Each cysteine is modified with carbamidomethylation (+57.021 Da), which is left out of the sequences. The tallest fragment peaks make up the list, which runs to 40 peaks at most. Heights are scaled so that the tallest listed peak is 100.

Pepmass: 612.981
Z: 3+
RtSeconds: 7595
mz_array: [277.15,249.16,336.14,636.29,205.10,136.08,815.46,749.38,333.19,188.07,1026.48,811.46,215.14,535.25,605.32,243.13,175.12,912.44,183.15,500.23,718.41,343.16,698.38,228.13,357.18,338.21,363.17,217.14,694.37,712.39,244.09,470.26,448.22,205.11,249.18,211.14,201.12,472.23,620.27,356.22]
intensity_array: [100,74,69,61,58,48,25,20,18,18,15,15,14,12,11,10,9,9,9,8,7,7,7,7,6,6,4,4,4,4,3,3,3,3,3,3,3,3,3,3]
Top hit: EIILNEVNYITSDSAR (prob. 99%)
Chemical formula: C79H129N21O29; Calculated mass: 1835.9265 Da; Bonds covered: 11 of 15; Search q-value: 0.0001; Protein match: Osmiophilic body protein G377 (PBANKA_1463000, A0A509B231); Location: 1200-1215; Precursor neutral mass: 1835.921 Da; Stretches of unproven order: E1-I2, L4-E6, S14-A15
Fragment annotation: 175.12: y1, 333.19: y3, 448.22: y4, 535.25: y5, 636.29: y6, 749.38: y7, 912.44: y8, 1026.48: y9, 243.13: b2, 356.22: b3, 712.39: b6, 811.46: b7, 338.21: b3-H2O, 694.37: b6-H2O, 215.14: a2, 343.16: int NEV, 357.18: int LNE, 470.26: int ILNE, 136.08: Y immonium

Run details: Proteolysis: trypsin. The experiment used Q Exactive Plus as its mass spectrometer.